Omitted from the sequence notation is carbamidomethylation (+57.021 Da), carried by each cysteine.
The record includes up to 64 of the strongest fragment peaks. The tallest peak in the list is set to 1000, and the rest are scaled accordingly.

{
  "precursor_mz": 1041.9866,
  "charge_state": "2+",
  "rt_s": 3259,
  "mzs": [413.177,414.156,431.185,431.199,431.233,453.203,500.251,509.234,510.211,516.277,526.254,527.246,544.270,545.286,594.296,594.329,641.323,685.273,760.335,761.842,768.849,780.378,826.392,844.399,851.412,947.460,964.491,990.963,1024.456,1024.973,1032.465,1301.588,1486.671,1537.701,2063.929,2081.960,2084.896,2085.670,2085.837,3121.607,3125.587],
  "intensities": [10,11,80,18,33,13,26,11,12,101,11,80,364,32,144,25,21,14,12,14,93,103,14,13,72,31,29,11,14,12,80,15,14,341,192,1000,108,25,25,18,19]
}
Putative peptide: TSQNIPNSNYLAWYQQR
ID confidence: strong, 90%
Modifications: none; Molecular formula: C92H135N27O29; Precursor error: -16.0 ppm; Bonds covered: 8 of 16; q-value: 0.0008; From protein: Ig-like domain-containing protein (A0A8C9ZZ59); Residues: 45-61
Labelled peaks:
y3 +QQR	431.233
y4 +Y	594.296
y5 +W	780.378
y6 +A	851.412
y7 +L	964.491
b4	431.185
b5 +I	544.270
b6 +P	641.323
y7-NH3	947.460
b4-H2O	413.177
b4-NH3	414.156
b5-H2O	526.254
b5-NH3	527.246
a5	516.277

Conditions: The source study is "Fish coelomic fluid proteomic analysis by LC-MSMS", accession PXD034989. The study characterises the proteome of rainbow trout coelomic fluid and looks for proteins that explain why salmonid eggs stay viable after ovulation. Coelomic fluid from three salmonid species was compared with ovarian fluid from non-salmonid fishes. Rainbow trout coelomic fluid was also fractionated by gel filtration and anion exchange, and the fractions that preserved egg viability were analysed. Protein cleavage by trypsin. Which instrument? timsTOF Pro.